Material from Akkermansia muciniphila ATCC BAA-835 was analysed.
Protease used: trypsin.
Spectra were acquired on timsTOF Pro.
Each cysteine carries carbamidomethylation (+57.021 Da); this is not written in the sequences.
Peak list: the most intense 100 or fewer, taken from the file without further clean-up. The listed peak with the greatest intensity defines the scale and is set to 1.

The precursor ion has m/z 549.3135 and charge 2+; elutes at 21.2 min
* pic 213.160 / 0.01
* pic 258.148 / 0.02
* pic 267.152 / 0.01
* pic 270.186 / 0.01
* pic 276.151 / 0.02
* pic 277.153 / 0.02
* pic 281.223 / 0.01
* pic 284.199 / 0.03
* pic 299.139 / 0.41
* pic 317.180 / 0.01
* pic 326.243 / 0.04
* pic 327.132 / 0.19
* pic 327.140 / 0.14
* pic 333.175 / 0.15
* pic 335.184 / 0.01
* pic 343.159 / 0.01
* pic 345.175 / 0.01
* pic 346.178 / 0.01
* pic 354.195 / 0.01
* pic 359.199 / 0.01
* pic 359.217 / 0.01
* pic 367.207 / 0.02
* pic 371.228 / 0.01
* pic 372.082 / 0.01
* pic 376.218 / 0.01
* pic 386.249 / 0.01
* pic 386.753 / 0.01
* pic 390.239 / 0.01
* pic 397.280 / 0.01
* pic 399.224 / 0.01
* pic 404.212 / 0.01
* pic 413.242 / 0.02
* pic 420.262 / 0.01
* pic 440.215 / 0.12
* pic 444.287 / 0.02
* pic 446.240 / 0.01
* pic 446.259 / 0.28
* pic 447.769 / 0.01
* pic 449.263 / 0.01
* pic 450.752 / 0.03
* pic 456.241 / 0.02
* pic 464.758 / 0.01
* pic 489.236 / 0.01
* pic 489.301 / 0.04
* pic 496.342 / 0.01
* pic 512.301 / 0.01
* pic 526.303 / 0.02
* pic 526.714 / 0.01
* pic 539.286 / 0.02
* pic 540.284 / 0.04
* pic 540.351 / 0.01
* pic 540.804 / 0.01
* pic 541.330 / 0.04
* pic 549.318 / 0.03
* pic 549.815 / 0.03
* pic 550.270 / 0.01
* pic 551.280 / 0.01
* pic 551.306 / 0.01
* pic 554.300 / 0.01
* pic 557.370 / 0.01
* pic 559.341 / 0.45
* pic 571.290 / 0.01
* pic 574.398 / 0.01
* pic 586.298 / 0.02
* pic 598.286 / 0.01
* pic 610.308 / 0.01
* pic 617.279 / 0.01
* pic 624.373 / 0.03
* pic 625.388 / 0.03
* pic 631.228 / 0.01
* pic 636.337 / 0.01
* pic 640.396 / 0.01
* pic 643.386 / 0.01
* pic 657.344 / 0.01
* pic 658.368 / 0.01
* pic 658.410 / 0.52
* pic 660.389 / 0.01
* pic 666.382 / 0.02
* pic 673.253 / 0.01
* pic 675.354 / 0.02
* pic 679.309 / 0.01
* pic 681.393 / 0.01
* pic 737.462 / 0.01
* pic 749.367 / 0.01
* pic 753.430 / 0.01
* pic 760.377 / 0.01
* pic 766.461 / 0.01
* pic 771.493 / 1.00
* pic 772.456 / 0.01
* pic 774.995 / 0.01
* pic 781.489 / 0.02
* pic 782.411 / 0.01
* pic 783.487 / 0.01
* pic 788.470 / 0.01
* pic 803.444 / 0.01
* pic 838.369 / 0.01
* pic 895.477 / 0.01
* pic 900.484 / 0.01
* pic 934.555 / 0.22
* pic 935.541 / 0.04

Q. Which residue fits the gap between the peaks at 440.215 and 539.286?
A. Delta = 99.071; match: valine (V) (residue mass 99.068).

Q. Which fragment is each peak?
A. 213.160 -> int(LV); 276.151 -> y2; 277.153 -> int(YL); 299.139 -> a2; 326.243 -> int(LVL); 327.132 -> b2; 333.175 -> y3; 376.218 -> int(YLV); 386.249 -> y7^2; 440.215 -> b3; 446.259 -> y4; 489.301 -> int(YLVL); 539.286 -> b4; 540.804 -> precursor-NH3^2; 541.330 -> y5-H2O; 559.341 -> y5; 640.396 -> y6-H2O; 658.410 -> y6; 771.493 -> y7; 934.555 -> y8

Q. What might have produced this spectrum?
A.
1. YYLVLLGEK 99%

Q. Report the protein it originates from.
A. Tyrosine--tRNA ligase (Amuc_0140, B2ULU0), residues 258 to 266.